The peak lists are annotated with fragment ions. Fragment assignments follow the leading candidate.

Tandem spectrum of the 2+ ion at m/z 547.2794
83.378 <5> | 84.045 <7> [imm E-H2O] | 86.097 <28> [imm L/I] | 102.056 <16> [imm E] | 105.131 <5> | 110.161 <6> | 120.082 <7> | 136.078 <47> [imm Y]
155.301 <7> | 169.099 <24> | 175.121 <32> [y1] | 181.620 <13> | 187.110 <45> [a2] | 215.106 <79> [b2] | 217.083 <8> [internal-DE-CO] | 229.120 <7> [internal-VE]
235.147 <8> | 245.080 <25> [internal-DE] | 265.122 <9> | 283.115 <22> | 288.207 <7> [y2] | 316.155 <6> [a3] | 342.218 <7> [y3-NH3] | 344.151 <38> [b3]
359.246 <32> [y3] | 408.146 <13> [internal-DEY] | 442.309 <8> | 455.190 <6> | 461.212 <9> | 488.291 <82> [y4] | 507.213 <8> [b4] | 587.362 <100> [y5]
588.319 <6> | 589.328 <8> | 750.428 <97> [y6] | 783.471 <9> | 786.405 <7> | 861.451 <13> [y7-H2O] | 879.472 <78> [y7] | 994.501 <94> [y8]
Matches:
1. VDEYVEALR, 0.99
Chemical formula: C48H76N12O17; Matched intensity: 84%; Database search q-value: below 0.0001; Neutral mass: 1092.544 Da; Residues whose order the peaks leave open: none

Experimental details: Sample organism: Arabidopsis thaliana. Sample conditions: genotype: DCS2 overexpression (YFP tag); treatment: immunoprecipitation bait DCS2 (YFP tag). enzyme=trypsin. Spectra from Orbitrap Fusion, fragmentation method HCD.